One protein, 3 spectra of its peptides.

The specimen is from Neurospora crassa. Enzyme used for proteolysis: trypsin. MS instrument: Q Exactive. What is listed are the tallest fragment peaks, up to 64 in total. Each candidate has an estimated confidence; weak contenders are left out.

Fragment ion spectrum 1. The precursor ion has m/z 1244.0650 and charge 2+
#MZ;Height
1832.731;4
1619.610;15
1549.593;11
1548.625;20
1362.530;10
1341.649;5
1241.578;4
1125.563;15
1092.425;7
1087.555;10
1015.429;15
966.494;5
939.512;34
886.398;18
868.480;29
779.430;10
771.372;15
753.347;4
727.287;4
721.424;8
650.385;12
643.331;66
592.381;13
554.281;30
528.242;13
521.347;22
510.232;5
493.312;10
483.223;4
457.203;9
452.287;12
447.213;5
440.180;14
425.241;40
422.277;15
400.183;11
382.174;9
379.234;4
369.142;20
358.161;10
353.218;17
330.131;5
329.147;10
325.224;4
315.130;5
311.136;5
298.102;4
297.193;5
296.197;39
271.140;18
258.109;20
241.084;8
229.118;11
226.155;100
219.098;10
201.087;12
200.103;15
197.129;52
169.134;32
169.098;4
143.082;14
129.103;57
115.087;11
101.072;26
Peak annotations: 219.10 = y2 +EA, 447.21 = y4 +VE, 643.33 = y6 +PV, 868.48 = y8 +PK, 939.51 = y9 +A, 1125.56 = y11 +AD, 1341.65 = y13 +TD, 143.08 = b2 +AA, 271.14 = b3 +Q, 400.18 = b4 +E, 457.20 = b5 +G, 528.24 = b6 +A, 771.37 = b8 +KD, 886.40 = b9 +D, 1015.43 = b10 +E, 1362.53 = b13 +MTD, 1548.63 = b15 +AD, 201.09 = y2-18, 330.13 = y3-18, 382.17 = b4-18, 440.18 = b5-17, 510.23 = b6-18, 753.35 = b8-18, 115.09 = a2, 258.11 = int. EGA, 296.20 = int. PVV, 297.19 = int. APK, 311.14 = int. AQE-18, 315.13 = int. QEG, 325.22 = int. KPV, 329.15 = int. AQE, 358.16 = int. VEE, 422.28 = int. PKPV, 425.24 = int. PVVE, 521.35 = int. PKPVV, 554.28 = int. PVVEE, 650.39 = int. PKPVVE, 101.07 = imm. Q
Best candidate: AAQEGAKDDEMTDADAPKPVVEEA - 99%

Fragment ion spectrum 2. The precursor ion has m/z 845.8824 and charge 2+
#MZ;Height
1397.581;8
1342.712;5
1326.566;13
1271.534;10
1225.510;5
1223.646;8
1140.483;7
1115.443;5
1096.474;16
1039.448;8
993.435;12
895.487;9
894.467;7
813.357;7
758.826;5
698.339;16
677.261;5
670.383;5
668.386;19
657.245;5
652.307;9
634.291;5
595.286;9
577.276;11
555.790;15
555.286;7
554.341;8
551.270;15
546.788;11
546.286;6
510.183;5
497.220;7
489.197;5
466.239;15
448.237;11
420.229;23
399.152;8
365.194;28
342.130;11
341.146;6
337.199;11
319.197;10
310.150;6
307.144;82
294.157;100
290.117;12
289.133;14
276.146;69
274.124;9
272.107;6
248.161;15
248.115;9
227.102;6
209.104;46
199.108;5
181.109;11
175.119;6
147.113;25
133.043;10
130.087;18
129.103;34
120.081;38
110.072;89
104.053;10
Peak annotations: 147.11 = y1 +K, 307.14 = y2 +C[Carbamidomethyl], 420.23 = y3 +I, 551.27 = y4 +M, 698.34 = y5 +F, 813.36 = y6 +D, 1039.45 = y8 +PE, 1096.47 = y9 +G, 1225.51 = y10 +E, 1326.57 = y11 +T, 1397.58 = y12 +A, 294.16 = b3 +GVH, 365.19 = b4 +A, 466.24 = b5 +T, 595.29 = b6 +E, 652.31 = b7 +G, 993.44 = b10 +PED, 497.22 = b10^2, 1140.48 = b11 +F, 1271.53 = b12 +M, 130.09 = y1-17, 289.13 = y2-18, 290.12 = y2-17, 758.83 = y13-18^2, 276.15 = b3-18, 448.24 = b5-18, 577.28 = b6-18, 634.29 = b7-18, 129.10 = a2, 337.20 = a4, 181.11 = int. HA-28, 199.11 = int. PE-28, 209.10 = int. HA, 227.10 = int. PE, 274.12 = int. IC[Carbamidomethyl], 310.15 = int. HAT, 342.13 = int. PED, 399.15 = int. GPED, 489.20 = int. PEDF, 104.05 = imm. M, 110.07 = imm. H, 120.08 = imm. F, 133.04 = imm. C(cam)
Best candidate: GVHATEGPEDFMIC[Carbamidomethyl]K - 99%

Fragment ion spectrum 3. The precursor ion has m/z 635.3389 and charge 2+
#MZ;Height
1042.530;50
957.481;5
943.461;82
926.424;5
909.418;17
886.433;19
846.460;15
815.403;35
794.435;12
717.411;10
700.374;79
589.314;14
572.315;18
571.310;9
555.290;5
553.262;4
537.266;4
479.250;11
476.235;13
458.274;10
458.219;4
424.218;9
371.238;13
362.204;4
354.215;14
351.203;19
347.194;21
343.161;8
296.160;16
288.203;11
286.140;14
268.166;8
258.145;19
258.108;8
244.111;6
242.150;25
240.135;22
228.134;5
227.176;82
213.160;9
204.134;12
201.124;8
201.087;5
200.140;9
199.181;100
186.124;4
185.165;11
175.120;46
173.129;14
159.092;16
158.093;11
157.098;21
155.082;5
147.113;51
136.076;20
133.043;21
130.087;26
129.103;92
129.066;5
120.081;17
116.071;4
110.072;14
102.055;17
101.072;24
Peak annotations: 147.11 = y1 +K, 347.19 = y3 +AE, 476.24 = y4 +E, 589.31 = y5 +L, 717.41 = y6 +K, 846.46 = y7 +E, 296.16 = b3 +[Gln->pyro-Glu]-QAL, 424.22 = b4 +Q, 553.26 = b5 +E, 794.44 = b7 +KL, 129.10 = y1-18, 130.09 = y1-17, 258.15 = y2-18, 458.22 = y4-18, 571.31 = y5-18, 700.37 = y6-17, 957.48 = y8-17, 479.25 = y8-17^2, 155.08 = a2, 268.17 = a3, 101.07 = imm. Q, 102.06 = imm. E
Best candidate: [Gln->pyro-Glu]-QALQEKLEAEK - 99%

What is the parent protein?
Heat shock protein hsp88 (hsp88, O74225).

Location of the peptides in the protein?
GVHATEGPEDFMICK (467-481), QALQEKLEAEK (655-665), AAQEGAKDDEMTDADAPKPVVEEA (684-707).

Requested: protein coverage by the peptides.
Out of 707 residues, 50; that is 7%.